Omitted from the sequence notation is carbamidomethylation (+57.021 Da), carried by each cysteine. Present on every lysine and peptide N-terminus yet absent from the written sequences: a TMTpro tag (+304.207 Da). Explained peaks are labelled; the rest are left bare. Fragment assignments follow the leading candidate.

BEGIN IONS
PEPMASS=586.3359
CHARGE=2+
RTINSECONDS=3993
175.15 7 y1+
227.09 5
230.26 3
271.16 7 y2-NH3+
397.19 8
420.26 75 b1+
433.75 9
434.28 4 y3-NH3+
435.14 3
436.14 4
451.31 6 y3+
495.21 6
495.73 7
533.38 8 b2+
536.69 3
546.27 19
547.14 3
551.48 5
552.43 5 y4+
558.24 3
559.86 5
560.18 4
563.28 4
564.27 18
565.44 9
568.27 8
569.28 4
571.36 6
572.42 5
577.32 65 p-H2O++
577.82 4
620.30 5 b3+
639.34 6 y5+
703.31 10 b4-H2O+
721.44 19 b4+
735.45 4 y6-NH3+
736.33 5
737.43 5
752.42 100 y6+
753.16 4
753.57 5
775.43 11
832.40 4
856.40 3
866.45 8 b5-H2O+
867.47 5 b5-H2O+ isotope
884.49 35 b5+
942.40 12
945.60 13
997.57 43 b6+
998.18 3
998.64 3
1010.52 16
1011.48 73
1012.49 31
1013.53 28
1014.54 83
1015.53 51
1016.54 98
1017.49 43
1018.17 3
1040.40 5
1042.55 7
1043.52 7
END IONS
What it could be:
* DISTYLR (99%)
PTMs: only the fixed ones | Elemental formula: C46[13C]7H87N11[15N]2O16 | Calculated mass: 1170.6569 Da | Share of listed intensity explained: 38% | Protein match: Tyrosine--tRNA ligase (tyrS, A0A291Q4S8) | Residues the ladder does not order: none

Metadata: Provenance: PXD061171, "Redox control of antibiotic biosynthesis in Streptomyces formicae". The sample analysed here came from Streptomyces formicae. Experimental condition: material: whole-cell biomass; medium: SFM agar; time: 5 days growth. The protease used was trypsin. Instrument: Orbitrap Eclipse (fragmentation by CID). Expect fragment mass errors of up to 0.5 m/z.